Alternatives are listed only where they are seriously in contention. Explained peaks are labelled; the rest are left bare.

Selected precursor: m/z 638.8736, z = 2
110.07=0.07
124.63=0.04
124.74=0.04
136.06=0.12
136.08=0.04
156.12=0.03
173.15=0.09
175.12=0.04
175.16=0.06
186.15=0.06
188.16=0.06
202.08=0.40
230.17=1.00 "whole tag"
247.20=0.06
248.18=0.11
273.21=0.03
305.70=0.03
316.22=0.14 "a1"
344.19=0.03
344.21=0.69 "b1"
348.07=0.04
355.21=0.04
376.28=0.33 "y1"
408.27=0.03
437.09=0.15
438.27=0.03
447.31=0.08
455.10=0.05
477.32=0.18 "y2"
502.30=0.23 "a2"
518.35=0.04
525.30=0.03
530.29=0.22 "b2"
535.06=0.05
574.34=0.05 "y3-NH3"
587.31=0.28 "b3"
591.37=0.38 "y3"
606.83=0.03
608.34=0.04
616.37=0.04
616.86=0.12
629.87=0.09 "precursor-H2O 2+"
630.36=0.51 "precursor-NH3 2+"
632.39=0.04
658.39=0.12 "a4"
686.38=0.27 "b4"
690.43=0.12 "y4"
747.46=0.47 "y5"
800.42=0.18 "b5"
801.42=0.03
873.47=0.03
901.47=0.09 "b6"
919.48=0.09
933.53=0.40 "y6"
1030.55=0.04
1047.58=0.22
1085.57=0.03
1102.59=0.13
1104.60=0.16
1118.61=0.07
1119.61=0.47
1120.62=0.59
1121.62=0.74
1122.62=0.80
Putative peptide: [TMT6plex]-NWGVNTK[TMT6plex], 99%
Formula: C52[13C]8H95N13[15N]2O15
Calculated monoisotopic mass: 1275.7341 Da
Explained intensity: 51%
Bond coverage: 6 of 6
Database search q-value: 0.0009
Source protein: Carboxypeptidase-like regulatory domain-containing protein (EU348_06510, A0A411DKG3)
Residues: 117-123
Measured neutral mass: 1275.733 Da

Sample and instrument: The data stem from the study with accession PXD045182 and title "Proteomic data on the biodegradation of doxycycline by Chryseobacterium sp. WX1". Organism: Chryseobacterium sp. P567. Sample conditions: strain: WX1; material: cells; time: 24 h; medium: doxycycline degradation medium. Proteins were cut into peptides with trypsin. Fragmentation by HCD; spectra measured on Orbitrap Exploris 480.